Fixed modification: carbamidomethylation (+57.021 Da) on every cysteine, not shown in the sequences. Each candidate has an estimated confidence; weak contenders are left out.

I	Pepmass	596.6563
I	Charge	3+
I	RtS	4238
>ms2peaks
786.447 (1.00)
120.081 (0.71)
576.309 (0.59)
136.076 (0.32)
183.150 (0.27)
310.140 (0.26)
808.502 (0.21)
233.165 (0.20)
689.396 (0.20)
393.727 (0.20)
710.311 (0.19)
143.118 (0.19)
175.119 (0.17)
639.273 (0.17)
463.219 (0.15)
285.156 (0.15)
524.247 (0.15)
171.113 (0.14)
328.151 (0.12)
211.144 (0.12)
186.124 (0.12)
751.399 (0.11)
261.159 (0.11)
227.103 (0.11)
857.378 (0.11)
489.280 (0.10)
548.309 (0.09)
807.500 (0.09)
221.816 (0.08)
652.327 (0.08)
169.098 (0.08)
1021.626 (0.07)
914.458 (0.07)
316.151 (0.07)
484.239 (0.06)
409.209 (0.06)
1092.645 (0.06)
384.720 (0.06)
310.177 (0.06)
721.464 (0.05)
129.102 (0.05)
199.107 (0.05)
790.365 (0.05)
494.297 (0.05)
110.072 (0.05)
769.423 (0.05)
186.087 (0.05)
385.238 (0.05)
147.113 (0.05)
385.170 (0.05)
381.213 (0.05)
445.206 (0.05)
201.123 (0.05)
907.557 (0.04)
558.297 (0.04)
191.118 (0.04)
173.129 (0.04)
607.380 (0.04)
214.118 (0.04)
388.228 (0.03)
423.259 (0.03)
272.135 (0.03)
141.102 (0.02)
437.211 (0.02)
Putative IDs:
1. FLSDIPETVPLSTVNR (confidence 99%)
PTMs: none
Formula: C80H130N20O26
Calculated mass: 1786.9465 Da
Precursor mass error: +0.3 ppm
Intensity explained: 61%
Bonds covered: 8 of 15
Protein's organism: Homo sapiens
Order taken from the database: F1-L2, S3-D4, P6-V9, L11-S12, V14-N15
Marked peaks:
mz,ion
120.081,immonium F
173.129,internal LS-28
175.119,y1
183.150,internal IP-28
186.124,internal VN-28
199.107,internal PE-28
201.123,internal LS
211.144,internal IP
214.118,internal VN
227.103,internal PE
233.165,a2
261.159,b2
272.135,y2-17
310.140,internal PET-18
316.151,internal LSD
328.151,internal PET
384.720,y7-18^2+
388.228,y3
393.727,y7^2+
445.206,b4-18
463.219,b4
489.280,y4
548.309,a5
576.309,b5
689.396,y6
769.423,y7-17
786.447,y7

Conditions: Sample organism: Homo sapiens. Sample conditions: material: liver tissue; method: LC-MS/MS, Q Exactive HF. Tandem mass spectra were obtained by HCD.